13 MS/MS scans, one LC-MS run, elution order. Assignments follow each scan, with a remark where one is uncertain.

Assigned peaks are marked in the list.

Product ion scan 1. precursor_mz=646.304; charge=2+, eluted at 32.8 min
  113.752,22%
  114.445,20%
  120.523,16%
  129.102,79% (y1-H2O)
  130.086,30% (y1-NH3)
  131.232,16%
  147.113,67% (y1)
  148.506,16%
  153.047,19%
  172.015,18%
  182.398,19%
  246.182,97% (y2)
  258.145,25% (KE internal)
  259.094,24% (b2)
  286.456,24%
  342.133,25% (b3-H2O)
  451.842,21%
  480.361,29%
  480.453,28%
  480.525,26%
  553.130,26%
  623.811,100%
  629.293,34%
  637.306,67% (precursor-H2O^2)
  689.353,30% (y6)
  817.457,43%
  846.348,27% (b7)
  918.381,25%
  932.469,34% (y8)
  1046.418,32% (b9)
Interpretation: [+27.9949]-TETDKENAEVK
How sure: 0.90
Also possible: n/a
Organism: Homo sapiens
Order not shown by the fragments: T1-E2, D4-K5, E6-N7, A8-E9

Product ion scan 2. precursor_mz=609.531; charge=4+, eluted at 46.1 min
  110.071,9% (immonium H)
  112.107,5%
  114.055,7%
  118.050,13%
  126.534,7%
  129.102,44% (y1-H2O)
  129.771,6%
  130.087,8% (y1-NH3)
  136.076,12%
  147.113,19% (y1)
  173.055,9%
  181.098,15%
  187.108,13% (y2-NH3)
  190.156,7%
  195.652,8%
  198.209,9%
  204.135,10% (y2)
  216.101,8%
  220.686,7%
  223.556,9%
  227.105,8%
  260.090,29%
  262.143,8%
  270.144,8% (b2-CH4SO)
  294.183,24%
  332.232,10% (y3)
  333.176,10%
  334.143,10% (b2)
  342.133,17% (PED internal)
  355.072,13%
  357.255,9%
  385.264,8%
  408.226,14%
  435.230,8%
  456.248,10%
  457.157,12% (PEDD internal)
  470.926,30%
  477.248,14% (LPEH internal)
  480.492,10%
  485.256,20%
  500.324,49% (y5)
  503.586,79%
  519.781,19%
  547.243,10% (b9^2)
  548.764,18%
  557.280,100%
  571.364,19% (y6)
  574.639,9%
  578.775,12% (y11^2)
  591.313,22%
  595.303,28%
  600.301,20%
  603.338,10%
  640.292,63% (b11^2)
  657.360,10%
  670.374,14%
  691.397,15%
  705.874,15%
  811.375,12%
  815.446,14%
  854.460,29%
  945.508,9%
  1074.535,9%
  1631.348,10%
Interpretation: M[+15.9949]K[+58.0055]LPEHPEGGEPEDDEAPAKGK
How sure: 0.40
Also possible: n/a

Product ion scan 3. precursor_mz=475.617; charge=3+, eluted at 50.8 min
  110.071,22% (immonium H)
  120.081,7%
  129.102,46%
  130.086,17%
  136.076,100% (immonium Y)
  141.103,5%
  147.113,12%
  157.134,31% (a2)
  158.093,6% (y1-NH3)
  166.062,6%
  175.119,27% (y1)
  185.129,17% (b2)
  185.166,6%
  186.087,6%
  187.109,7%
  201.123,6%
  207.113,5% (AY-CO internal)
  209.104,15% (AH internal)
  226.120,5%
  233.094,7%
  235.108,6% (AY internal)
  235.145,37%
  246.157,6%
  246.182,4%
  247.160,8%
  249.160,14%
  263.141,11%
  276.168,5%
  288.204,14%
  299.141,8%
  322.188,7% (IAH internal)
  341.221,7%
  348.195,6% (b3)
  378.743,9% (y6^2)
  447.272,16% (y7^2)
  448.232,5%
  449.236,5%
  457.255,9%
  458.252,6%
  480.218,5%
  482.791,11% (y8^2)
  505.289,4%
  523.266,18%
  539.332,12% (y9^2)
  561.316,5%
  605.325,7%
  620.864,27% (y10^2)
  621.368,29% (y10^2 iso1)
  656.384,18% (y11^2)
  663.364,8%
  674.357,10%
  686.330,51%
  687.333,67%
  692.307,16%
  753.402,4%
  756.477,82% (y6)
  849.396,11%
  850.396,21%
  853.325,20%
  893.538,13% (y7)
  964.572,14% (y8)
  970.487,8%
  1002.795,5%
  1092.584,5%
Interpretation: LAYIAHPK[+58.0055]LGKR
How sure: 0.40
Also possible: LAYIAHPKLGK[+58.0055]R, 0.35
The site of the modification is ambiguous.

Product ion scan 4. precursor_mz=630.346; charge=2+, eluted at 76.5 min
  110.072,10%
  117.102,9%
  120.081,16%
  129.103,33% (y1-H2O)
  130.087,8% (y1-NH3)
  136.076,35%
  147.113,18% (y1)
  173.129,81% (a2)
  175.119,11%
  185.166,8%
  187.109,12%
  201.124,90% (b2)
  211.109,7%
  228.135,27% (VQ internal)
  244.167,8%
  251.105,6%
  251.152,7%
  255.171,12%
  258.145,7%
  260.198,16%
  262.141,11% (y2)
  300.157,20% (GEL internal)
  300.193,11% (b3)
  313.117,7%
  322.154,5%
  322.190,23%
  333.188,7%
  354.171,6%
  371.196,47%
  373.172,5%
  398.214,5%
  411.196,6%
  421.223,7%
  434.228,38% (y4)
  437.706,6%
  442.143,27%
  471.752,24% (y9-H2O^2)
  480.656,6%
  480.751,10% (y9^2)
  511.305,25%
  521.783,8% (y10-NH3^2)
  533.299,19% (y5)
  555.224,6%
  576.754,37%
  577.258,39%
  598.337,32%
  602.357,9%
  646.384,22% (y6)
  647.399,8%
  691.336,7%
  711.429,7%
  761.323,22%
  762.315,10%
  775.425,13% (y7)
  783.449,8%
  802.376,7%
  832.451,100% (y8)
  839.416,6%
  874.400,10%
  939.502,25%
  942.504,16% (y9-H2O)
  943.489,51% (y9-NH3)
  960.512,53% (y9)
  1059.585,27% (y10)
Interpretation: SLVQGELVTAS[+27.9949]K
How sure: 0.85
Also possible: n/a
Organism: Homo sapiens
Order not shown by the fragments: S1-L2, T9-A10

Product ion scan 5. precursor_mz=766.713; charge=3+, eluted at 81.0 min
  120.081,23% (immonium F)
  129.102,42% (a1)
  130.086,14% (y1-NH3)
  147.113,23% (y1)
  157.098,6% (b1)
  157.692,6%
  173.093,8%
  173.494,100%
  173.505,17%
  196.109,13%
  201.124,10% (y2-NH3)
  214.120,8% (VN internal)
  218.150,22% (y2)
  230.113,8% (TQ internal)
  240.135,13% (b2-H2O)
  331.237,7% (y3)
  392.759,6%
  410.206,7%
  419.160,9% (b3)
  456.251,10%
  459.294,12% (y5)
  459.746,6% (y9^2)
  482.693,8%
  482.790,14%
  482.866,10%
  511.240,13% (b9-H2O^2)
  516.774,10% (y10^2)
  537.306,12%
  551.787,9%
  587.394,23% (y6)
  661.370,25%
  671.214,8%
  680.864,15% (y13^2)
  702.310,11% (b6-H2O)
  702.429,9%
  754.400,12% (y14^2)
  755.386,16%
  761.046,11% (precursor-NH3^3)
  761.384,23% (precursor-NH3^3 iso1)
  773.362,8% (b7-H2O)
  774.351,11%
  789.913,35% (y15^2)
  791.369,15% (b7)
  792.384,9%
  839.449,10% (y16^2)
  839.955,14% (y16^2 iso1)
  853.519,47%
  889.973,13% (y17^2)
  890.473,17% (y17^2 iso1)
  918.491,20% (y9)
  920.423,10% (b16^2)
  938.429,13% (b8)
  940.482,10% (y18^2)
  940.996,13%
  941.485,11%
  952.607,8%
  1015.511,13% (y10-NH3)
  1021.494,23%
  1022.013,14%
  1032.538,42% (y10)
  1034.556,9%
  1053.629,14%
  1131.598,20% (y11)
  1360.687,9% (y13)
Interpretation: [+27.9949]-KTC[+58.0055]TTVAFTQVNSEDKGALAK
How sure: 0.85
Also possible: n/a
Organism: Homo sapiens
Order not shown by the fragments: T2-C3, T9-Q10, S13-D15, G17-A18

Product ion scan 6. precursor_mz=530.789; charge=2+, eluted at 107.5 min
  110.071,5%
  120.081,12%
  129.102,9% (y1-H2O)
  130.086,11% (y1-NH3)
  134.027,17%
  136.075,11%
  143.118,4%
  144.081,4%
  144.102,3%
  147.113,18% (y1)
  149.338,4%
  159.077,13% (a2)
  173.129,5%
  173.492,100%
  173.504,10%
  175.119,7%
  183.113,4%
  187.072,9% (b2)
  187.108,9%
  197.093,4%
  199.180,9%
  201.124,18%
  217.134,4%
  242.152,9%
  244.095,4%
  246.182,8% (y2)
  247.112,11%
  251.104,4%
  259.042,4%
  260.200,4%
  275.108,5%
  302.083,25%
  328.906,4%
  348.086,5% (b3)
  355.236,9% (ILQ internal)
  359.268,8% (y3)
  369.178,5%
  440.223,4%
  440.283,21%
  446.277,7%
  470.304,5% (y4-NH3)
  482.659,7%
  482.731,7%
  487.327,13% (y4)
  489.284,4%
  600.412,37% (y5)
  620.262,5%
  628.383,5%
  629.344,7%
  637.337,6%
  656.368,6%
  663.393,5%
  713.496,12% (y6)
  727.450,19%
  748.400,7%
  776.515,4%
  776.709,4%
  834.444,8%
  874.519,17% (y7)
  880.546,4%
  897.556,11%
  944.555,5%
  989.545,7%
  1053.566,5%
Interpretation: [+27.9949]-ASC[+58.0055]ILQLVK
How sure: 0.45
Also possible: AS[+27.9949]C[+58.0055]ILQLVK, 0.40
The site of the modification is ambiguous.
Organism: Homo sapiens

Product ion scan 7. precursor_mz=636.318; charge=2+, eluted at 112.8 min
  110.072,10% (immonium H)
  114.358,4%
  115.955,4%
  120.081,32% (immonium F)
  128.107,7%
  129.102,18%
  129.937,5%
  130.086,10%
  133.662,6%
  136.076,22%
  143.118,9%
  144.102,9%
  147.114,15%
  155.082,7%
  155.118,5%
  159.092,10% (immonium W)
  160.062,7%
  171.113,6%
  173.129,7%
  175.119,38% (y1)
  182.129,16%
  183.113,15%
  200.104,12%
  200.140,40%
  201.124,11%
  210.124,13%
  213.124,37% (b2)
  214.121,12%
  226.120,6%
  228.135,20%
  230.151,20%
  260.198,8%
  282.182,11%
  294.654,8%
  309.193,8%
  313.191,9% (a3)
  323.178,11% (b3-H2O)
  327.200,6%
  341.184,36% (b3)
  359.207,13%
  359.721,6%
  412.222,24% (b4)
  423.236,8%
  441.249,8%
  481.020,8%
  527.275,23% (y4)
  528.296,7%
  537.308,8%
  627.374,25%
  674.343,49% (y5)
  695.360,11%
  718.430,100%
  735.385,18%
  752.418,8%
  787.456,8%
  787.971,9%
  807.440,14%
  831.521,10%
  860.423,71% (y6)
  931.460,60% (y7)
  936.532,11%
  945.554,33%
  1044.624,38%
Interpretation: [+27.9949]-LAQAWFNTHR
How sure: 0.85
Also possible: n/a
Organism: Homo sapiens
Order not shown by the fragments: L1-A2, N7-H9

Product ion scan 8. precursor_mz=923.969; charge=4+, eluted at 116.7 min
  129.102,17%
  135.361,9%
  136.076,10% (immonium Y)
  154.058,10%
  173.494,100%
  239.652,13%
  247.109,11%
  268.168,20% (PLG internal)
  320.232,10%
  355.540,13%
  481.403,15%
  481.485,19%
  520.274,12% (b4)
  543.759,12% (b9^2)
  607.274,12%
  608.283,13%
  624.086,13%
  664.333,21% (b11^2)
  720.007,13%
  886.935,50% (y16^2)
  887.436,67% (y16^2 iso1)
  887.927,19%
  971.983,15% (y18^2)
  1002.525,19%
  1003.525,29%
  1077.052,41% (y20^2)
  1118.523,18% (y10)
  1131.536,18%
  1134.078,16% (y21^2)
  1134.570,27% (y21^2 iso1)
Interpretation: VYK[+58.0055]APEEPNIQVNPLGIPVNSKEPEEVATC[+58.0055]VGR
How sure: 0.35
Also possible: n/a

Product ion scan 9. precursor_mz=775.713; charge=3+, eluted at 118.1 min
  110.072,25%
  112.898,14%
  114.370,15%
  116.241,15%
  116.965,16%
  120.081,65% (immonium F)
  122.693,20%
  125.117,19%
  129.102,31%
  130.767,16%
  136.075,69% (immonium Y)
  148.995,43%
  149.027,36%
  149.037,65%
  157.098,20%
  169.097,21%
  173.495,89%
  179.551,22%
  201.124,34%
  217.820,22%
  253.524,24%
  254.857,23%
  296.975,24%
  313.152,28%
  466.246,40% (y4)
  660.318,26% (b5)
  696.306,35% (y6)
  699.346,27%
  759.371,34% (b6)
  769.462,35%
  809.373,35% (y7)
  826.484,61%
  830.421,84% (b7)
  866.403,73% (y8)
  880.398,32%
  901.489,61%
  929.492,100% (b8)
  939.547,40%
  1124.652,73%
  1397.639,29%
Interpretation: [+27.9949]-QRPYSVAVPAFSQGLDDYGAR
How sure: 0.35
Also possible: n/a

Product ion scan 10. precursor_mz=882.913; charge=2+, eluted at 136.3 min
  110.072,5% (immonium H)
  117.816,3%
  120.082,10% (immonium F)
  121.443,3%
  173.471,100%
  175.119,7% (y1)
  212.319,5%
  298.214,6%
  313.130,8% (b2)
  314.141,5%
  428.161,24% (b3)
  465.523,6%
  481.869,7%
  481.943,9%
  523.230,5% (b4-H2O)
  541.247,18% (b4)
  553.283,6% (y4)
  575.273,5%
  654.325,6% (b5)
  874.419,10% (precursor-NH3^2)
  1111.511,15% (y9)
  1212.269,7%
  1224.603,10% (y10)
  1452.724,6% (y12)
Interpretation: [+27.9949]-FHDLLSQLDDQYSR
How sure: 0.40
Also possible: n/a

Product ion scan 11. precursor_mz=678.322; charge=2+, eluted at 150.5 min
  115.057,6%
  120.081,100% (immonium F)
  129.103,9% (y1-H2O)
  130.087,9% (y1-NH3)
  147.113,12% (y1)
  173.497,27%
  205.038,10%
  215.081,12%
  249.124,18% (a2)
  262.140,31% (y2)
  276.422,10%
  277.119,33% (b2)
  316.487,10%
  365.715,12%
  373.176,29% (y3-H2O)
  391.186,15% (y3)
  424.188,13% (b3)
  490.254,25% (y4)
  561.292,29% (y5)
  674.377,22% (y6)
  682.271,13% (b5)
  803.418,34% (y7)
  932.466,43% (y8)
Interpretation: [+27.9949]-TFFEELAVEDK
How sure: 0.90
Also possible: n/a
Organism: Homo sapiens
Order not shown by the fragments: T1-F2

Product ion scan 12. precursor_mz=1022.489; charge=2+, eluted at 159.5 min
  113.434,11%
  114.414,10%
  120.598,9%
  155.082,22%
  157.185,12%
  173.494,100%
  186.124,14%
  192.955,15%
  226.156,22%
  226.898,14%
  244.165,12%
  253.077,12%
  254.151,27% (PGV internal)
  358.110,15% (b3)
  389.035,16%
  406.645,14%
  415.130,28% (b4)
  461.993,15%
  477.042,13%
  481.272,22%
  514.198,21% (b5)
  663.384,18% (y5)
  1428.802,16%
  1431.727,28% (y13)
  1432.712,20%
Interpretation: [+27.9949]-C[+58.0055]APGVVGPAEADIDFDIIR
How sure: 0.40
Also possible: n/a

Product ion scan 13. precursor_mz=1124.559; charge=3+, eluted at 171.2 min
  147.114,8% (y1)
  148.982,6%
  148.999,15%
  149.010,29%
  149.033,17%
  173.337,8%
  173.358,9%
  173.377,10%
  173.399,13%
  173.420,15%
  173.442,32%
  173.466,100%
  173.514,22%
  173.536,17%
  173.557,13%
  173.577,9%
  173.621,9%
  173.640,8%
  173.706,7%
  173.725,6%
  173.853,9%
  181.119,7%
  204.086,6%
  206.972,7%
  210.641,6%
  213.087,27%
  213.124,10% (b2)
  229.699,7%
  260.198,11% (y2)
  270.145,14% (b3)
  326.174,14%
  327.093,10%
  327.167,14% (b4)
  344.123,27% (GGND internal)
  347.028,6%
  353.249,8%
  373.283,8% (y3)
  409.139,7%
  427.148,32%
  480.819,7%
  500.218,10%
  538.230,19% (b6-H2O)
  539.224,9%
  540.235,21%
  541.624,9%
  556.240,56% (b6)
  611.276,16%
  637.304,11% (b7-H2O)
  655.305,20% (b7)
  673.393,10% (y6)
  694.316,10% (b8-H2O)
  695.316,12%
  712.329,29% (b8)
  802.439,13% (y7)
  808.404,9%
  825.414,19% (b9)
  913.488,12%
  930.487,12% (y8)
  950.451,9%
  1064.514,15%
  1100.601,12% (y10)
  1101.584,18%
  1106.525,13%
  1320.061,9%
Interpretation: [+27.9949]-LAGGNDVGIFVAGIQEGTSAEQEGLQEGDQILK
How sure: 0.40
Also possible: n/a

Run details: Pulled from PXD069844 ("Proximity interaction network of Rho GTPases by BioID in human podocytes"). Species: Homo sapiens. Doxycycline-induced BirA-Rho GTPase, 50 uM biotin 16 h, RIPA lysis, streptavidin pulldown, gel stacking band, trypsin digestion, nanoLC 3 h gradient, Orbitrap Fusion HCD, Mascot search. Sample details: material: immortalized podocytes, streptavidin pulldown; treatment: BioID bait Cdc42; genotype: wild type. Peptides were generated by digestion with trypsin. Instrument | Orbitrap Fusion.